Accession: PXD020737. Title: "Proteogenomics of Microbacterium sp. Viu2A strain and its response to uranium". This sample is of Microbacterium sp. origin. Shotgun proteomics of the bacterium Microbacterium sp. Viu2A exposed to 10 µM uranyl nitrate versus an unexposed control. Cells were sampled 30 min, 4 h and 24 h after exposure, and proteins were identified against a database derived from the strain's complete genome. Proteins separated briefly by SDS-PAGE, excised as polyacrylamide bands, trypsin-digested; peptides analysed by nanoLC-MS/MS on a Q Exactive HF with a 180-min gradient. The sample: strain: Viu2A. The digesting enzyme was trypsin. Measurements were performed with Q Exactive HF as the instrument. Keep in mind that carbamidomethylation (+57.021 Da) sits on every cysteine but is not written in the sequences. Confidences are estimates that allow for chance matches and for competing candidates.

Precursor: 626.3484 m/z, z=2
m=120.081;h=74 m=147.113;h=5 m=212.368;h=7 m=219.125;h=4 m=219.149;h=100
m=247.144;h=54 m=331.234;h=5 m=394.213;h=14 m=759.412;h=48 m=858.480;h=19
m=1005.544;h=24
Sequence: FVFVGAGGWALK, 90%
Modified residues: none | Chemical formula: C63H90N14O13 | Precursor error: +0.9 ppm | Explained intensity: 97% | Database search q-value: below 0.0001
Annotation: 120.081: immonium F, 147.113: y1, 219.149: a2, 247.144: b2, 331.234: y3, 394.213: b3, 759.412: y8, 858.480: y9, 1005.544: y10